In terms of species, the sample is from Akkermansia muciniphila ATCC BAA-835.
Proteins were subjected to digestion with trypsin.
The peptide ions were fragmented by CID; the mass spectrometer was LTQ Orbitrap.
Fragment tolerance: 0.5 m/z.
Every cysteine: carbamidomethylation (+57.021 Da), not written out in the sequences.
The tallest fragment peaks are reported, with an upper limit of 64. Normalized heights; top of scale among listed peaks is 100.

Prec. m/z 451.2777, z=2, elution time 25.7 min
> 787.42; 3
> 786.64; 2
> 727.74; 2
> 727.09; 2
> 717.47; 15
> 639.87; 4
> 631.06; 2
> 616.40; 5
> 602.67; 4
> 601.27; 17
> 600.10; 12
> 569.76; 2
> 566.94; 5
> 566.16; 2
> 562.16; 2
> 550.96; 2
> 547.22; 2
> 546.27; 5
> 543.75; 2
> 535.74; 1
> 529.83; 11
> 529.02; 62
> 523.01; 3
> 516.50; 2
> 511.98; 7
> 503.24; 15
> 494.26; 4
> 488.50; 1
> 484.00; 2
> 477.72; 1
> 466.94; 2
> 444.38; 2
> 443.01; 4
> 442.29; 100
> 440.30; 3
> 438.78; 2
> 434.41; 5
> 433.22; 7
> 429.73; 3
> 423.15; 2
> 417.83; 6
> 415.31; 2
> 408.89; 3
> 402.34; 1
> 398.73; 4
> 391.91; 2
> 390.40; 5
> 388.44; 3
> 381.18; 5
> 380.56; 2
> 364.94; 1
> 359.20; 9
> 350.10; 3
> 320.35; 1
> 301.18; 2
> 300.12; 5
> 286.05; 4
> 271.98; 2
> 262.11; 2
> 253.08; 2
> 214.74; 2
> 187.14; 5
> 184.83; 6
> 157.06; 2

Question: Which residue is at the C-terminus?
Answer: That is arginine (R).

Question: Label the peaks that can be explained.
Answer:
y(2): 262.11
y(4): 503.24
y(5): 616.40
y(6): 717.47
y(6)^2+: 359.20
b(3): 286.05
b(4)-H2O: 381.18
b(5)-H2O: 494.26
p-H2O^2+: 442.29

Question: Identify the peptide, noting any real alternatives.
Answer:
* ALTILQSR (prob. 99%)

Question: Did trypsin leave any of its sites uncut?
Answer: No missed sites.

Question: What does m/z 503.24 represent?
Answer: At m/z 503.24 the ion is y(4), which denotes the last 4 residues (LQSR), charge 1+.